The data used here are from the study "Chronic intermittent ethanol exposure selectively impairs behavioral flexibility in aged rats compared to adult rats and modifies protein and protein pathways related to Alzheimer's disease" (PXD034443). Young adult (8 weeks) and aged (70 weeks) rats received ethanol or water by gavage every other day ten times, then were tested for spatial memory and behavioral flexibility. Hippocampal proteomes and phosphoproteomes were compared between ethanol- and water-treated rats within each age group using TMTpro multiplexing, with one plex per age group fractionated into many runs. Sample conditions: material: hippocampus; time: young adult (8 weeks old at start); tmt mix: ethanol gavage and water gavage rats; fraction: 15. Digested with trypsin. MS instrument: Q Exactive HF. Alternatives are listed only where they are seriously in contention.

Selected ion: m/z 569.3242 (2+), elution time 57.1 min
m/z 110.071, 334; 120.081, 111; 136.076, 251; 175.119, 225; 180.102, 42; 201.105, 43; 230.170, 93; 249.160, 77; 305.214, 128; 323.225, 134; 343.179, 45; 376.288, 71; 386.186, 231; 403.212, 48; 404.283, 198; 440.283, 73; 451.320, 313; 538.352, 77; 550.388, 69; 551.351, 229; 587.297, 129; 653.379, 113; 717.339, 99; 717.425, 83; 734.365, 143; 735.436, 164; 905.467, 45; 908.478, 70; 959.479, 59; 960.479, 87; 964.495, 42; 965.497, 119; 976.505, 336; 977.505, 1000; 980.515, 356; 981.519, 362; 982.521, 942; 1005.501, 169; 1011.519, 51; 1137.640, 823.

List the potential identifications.
[TMTpro]-VFPSPMR, 98%

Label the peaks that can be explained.
120.08 imm F; 175.12 y1; 305.21 tag ion; 376.29 a1; 386.19 y3-NH3; 403.21 y3; 404.28 b1; 551.35 b2; 587.30 y5; 717.34 y6-NH3; 717.43 b4-H2O; 734.37 y6; 735.44 b4; 1137.64 precursor

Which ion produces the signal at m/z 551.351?
Ion b2 is the peak at m/z 551.351: the first 2 residues (VF), charge 1+.

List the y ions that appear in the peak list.
y1, y3, y5 and y6.

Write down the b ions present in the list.
b1, b2 and b4.